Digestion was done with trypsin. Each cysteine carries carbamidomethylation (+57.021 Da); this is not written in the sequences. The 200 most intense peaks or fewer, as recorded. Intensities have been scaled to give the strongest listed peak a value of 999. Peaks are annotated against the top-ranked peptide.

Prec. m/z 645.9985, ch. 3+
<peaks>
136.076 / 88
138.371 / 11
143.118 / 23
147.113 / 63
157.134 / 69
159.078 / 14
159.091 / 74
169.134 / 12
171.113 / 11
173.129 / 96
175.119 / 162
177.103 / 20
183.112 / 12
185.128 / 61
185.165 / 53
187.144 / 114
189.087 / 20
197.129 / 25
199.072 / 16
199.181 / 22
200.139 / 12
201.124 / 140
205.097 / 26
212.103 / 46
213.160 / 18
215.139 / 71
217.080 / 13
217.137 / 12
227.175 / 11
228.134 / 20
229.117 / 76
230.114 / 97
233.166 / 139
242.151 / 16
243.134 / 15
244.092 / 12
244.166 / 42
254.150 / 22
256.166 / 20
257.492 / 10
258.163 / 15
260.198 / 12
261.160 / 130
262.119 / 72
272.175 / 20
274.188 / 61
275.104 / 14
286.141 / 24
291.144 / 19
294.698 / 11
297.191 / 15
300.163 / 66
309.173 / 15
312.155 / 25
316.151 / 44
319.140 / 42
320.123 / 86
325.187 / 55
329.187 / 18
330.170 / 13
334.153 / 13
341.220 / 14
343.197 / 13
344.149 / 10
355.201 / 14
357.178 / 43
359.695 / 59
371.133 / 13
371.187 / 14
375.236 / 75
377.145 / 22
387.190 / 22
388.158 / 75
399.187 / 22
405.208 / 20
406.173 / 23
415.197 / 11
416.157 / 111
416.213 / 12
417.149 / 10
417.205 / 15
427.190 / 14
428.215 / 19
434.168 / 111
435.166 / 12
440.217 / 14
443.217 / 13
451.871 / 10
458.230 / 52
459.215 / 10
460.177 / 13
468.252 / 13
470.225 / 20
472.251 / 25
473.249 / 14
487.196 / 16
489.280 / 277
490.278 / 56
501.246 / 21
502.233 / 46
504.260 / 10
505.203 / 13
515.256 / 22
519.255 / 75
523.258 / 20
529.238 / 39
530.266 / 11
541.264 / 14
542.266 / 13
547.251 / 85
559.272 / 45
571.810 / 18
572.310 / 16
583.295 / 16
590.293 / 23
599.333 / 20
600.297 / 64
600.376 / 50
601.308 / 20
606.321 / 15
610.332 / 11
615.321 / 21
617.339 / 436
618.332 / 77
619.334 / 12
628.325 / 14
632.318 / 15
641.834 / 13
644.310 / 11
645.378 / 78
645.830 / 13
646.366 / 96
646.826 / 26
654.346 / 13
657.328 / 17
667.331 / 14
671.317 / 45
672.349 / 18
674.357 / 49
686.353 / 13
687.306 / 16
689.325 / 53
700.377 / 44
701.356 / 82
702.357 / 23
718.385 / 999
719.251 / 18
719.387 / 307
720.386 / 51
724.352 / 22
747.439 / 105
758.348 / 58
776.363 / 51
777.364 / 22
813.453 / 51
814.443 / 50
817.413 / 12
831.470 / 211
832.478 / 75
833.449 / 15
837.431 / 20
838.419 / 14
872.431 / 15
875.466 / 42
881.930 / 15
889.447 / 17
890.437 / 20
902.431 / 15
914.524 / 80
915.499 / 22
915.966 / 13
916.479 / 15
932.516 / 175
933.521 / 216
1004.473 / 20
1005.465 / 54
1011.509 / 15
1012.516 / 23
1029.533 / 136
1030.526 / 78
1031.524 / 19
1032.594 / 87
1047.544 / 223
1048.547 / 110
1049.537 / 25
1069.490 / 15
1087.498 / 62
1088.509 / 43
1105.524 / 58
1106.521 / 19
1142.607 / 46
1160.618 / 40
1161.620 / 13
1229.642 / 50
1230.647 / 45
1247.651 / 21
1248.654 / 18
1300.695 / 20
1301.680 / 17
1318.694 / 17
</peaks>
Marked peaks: 175.119 y1 | 274.188 y2 | 375.236 y3 | 489.280 y4 | 617.339 y5 | 309.173 y5(2+) | 718.385 y6 | 359.695 y6(2+) | 831.470 y7 | 932.516 y8 | 1047.544 y9 | 1160.618 y10 | 1247.651 y11 | 1318.694 y12 | 262.119 b3 | 319.140 b4 | 434.168 b5 | 547.251 b6 | 689.325 b8 | 776.363 b9 | 889.447 b10 | 1004.473 b11 | 1105.524 b12 | 472.251 y4-NH3 | 599.333 y5-H2O | 300.163 y5-H2O(2+) | 700.377 y6-H2O | 701.356 y6-NH3 | 813.453 y7-H2O | 814.443 y7-NH3 | 915.499 y8-NH3 | 1029.533 y9-H2O | 1142.607 y10-H2O | 571.810 y10-H2O(2+) | 1229.642 y11-H2O | 615.321 y11-H2O(2+) | 1300.695 y12-H2O | 1301.680 y12-NH3 | 416.157 b5-H2O | 529.238 b6-H2O | 671.317 b8-H2O | 758.348 b9-H2O | 1087.498 b12-H2O | 291.144 a4 | 406.173 a5 | 519.255 a6 | 157.134 int(IA-CO) | 159.078 int(AS) | 173.129 int(SL-CO) | 177.103 int(GF-CO) | 183.112 int(SL-H2O) | 185.128 int(IA) | 187.144 int(TL-CO) | 189.087 int(DT-CO) | 197.129 int(TL-H2O) | 199.072 int(DT-H2O) | 201.124 int(SL) | 205.097 int(GF) | 212.103 int(TQ-H2O) | 215.139 int(TL) | 217.080 int(DT) | 229.117 int(DI) | 230.114 int(TQ) | 256.166 int(IAA) | 286.141 int(GDI) | 316.151 int(SLD) | 320.123 int(FGD) | 325.187 int(LTQ-H2O) | 343.197 int(LTQ) | 357.178 int(GDIA) | 377.145 int(GFGD) | 387.190 int(ASLD) | 572.310 y10-H2O(2+) iso1 | 702.357 y6-NH3 iso1 | 719.387 y6 iso1 | 720.386 y6 iso2 | 777.364 b9 iso1 | 832.478 y7 iso1 | 1048.547 y9 iso1 | 1088.509 b12-H2O iso1 | 1106.521 b12 iso1 | 1161.620 y10 iso1 | 1230.647 y11-H2O iso1 | 1248.654 y11 iso1
Best candidate: GGFGDIAASLDTLTQNTVR (confident, 99%)
Elemental formula: C82H134N24O30; Calculated mass: 1934.9698 Da; Precursor neutral mass: 1934.974 Da; Order not shown by the fragments: G1-F3